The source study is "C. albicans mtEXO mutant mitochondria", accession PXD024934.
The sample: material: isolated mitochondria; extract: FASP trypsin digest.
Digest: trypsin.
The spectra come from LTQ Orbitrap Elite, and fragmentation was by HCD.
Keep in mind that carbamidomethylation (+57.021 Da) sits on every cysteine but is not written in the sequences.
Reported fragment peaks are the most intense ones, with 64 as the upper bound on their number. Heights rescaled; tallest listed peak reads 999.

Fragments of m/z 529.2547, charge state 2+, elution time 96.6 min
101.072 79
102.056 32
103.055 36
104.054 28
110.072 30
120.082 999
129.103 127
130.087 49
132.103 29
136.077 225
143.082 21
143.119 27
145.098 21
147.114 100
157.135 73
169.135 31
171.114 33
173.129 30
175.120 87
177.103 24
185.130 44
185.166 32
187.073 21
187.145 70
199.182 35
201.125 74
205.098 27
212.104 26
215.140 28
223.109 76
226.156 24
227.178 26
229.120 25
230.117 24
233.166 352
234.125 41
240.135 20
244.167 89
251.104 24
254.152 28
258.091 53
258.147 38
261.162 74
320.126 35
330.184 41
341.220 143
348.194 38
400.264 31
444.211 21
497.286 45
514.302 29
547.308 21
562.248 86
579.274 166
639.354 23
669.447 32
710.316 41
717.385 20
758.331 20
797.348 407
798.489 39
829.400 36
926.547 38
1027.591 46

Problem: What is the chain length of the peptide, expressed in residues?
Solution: It has 8 residues.

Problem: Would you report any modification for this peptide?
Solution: No, there is none to report.

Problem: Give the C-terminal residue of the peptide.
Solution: Residue: arginine (R).

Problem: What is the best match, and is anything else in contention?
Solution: FISMPCFR (0.95)

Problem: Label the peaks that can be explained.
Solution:
  104.054 Imm-M
  120.082 Imm-F
  173.129 int(IS-CO)
  175.120 y1
  201.125 int(IS)
  233.166 a2
  258.091 int(PC)
  261.162 b2
  330.184 b3-H2O
  348.194 b3
  562.248 y4-NH3
  579.274 y4
  710.316 y5
  797.348 y6

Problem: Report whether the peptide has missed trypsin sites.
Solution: Missed cleavages: none.

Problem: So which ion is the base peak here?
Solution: m/z 120.082 is identified as Imm-F, representing the immonium ion of phenylalanine.

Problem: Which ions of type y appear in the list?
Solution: y1, y4, y5 and y6.